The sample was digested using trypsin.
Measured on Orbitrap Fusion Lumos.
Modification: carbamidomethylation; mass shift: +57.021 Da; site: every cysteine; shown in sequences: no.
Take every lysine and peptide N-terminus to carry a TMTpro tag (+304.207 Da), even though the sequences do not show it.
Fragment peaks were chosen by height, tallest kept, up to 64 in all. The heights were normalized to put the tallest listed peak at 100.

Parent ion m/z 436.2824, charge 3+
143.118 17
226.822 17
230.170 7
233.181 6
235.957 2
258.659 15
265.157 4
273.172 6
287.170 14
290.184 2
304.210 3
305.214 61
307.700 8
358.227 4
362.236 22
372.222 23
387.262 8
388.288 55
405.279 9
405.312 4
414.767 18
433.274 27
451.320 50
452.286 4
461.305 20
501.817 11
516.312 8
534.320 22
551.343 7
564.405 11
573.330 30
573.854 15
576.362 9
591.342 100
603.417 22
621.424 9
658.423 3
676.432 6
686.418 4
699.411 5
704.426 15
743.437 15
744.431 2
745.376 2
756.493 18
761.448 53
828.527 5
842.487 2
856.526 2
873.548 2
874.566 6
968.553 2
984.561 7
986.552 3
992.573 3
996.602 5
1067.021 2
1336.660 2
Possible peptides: unassigned
Neutral mass: 1305.825 Da